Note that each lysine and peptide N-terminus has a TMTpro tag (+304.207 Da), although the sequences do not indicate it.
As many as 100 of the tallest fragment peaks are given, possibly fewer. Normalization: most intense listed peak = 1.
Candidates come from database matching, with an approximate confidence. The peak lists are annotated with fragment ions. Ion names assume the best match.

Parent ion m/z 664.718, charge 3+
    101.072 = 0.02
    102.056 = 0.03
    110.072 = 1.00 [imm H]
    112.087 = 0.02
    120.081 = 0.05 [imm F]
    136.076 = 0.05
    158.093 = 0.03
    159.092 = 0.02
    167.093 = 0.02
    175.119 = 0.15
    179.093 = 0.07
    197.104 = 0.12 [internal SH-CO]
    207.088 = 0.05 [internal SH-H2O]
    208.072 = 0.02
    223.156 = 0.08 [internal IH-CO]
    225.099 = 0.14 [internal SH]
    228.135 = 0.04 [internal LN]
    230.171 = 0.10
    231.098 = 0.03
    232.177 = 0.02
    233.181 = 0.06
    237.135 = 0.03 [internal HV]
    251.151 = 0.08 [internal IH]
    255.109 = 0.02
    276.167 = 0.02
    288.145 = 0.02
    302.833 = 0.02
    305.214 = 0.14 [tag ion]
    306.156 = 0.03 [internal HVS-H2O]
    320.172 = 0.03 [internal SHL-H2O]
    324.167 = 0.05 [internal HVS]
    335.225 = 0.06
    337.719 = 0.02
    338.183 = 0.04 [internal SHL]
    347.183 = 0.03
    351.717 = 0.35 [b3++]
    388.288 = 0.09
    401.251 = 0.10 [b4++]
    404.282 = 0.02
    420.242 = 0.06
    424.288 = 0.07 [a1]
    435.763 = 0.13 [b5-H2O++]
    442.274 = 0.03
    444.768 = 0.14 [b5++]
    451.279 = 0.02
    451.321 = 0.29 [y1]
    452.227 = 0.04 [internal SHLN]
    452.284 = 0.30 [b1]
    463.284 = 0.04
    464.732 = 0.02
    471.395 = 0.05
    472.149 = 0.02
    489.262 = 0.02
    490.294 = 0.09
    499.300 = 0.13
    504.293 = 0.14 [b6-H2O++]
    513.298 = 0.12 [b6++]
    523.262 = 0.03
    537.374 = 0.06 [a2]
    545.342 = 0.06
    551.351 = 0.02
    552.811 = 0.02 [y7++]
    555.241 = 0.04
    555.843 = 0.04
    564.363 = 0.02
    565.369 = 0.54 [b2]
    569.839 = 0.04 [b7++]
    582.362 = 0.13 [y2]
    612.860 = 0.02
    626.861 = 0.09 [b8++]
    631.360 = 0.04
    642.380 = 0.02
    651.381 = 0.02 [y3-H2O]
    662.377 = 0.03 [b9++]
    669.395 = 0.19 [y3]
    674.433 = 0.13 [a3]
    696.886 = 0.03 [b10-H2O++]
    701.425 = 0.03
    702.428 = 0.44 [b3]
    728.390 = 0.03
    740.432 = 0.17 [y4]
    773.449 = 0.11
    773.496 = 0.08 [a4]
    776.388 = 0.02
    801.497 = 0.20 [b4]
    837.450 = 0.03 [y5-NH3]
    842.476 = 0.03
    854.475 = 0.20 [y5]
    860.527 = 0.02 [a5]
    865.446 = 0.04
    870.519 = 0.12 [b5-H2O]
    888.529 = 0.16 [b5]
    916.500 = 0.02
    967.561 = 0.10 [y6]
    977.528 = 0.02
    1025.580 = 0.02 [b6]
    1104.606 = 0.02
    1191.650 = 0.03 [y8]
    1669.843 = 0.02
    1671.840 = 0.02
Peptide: FIHVSHLNASMK
Estimated confidence: secure
Chemical formula: C78[13C]14H148N20[15N]4O22S; Calculated monoisotopic mass: 1991.1272 Da; Bond coverage: 11 of 11; Source protein: NADH dehydrogenase [ubiquinone] 1 alpha subcomplex subunit 9, mitochondrial (Ndufa9, Q9DC69); Position in protein: 164-175; Measured neutral mass: 1991.132 Da; Order not fixed by the main ion series: none

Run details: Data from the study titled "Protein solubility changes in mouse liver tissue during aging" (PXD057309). Taxon: Mus musculus. The sample: run type: fraction series; material: liver; fraction: 15. The digest was prepared with trypsin. Fragment spectra were generated by HCD and measured on Orbitrap Exploris 480.